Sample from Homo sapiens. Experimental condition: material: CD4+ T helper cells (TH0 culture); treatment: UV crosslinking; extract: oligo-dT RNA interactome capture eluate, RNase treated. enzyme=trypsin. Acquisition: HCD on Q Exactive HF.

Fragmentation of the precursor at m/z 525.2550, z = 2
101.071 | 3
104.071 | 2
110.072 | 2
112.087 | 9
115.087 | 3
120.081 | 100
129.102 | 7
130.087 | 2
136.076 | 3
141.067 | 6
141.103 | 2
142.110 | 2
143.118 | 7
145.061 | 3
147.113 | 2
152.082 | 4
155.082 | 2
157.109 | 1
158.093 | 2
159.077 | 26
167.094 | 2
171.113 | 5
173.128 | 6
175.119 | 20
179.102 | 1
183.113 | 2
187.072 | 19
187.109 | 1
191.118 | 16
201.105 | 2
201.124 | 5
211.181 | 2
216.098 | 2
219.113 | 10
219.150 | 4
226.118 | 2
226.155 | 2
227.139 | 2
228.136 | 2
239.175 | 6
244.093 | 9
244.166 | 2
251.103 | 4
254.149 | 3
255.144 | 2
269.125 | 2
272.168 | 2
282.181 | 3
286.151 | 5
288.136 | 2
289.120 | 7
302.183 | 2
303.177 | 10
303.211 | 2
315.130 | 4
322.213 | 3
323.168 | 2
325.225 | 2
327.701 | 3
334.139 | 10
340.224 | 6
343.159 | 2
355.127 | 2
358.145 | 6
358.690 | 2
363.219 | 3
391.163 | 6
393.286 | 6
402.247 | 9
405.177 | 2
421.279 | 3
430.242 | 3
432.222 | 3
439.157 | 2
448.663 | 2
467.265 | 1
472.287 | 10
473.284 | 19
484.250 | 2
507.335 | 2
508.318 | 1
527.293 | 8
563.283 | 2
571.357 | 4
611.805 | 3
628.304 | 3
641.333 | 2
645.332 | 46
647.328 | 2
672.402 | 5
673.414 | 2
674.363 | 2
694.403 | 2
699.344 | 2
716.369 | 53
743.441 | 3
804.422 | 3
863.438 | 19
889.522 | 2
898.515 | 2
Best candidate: DAFAD(+57.02)AVQR (probable, 90%)
Mods: carbamidomethylation on D5
Molecular formula: C44H68N14O16
Theoretical neutral mass: 1048.4938 Da
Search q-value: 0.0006
Neutral mass: 1048.495 Da
Order not fixed by the main ion series: D1-A2
Marked peaks: 101.071: immonium Q; 112.087: immonium R-NH3; 120.081: immonium F; 143.118: internal AV-CO; 157.109: y(1)-H2O; 158.093: y(1)-NH3; 159.077: a(2); 171.113: internal AV; 175.119: y(1); 187.072: b(2); 191.118: internal AF-CO; 216.098: internal AD(+57.02)-CO; 219.113: internal AF; 228.136: internal VQ; 244.093: internal AD(+57.02); 286.151: y(2)-NH3; 303.177: y(2); 315.130: internal AD(+57.02)A; 323.168: y(5) 2+; 334.139: b(3); 343.159: internal D(+57.02)AV; 358.690: y(6) 2+; 391.163: internal FAD(+57.02); 402.247: y(3); 405.177: b(4); 432.222: y(7) 2+; 473.284: y(4); 628.304: y(5)-NH3; 645.332: y(5); 699.344: y(6)-NH3; 716.369: y(6); 863.438: y(7)